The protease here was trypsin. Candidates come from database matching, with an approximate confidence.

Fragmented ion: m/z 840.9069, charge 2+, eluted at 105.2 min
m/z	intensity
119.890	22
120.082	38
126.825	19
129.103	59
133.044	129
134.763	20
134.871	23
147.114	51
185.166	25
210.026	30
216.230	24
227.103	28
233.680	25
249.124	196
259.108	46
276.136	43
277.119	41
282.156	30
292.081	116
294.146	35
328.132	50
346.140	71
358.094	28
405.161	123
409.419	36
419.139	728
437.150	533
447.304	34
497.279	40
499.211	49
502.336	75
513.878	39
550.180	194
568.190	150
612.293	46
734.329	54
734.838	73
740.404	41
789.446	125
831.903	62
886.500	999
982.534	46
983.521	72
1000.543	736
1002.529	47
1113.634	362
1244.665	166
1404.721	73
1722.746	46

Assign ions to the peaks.
147.114  y(1) +K
502.336  y(5)
789.446  y(8) +GTE
886.500  y(9) +P
1000.543  y(10) +N
1113.634  y(11) +I
1244.665  y(12) +M
277.119  b(2) +EF
437.150  b(3) +C[Carbamidomethyl]
568.190  b(4) +M
129.103  y(1)-H2O
982.534  y(10)-H2O
983.521  y(10)-NH3
259.108  b(2)-H2O
419.139  b(3)-H2O
550.180  b(4)-H2O
249.124  a(2)
831.903  p-H2O^2
292.081  internal C[Carbamidomethyl]M
405.161  internal C[Carbamidomethyl]MI
120.082  imm(F)
133.044  imm(C(cam))

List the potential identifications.
EFC[Carbamidomethyl]MINPGTEGGIKK
Match probability: 0.99